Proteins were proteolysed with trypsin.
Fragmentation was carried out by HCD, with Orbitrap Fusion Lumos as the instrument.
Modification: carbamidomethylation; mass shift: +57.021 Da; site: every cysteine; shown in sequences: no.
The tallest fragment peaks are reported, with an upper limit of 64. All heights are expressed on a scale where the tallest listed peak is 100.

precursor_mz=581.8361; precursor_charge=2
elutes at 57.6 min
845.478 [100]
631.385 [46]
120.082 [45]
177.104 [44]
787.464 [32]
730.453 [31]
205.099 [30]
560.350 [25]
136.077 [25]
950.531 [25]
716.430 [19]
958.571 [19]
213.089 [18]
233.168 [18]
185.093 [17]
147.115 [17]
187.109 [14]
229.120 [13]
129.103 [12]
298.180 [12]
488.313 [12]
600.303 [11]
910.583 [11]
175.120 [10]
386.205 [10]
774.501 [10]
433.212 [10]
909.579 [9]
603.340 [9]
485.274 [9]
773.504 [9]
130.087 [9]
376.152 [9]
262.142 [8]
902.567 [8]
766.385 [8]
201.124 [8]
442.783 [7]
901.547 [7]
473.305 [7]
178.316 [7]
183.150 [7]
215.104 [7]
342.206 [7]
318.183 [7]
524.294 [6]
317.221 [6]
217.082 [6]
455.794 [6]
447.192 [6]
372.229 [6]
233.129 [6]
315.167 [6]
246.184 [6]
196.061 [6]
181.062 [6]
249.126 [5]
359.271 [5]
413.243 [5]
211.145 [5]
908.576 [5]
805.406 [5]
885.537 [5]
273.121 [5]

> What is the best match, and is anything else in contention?
GFIDVASNLVK (prob. 0.90)

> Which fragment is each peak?
845.478 y8, 631.385 y6, 120.082 F immonium, 177.104 a2, 730.453 y7, 205.099 b2, 560.350 y5, 958.571 y9, 147.115 y1, 187.109 int DV-28, 229.120 int ID, 129.103 y1-18, 386.205 int ASNL, 433.212 b4, 130.087 y1-17, 201.124 int ID-28, 473.305 y4, 215.104 int DV, 318.183 b3, 315.167 int SNL, 246.184 y2, 359.271 y3, 273.121 int ASN

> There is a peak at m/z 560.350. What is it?
m/z 560.350, ion y5, the last 5 residues (SNLVK), charge 1+.

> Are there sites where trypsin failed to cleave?
None present.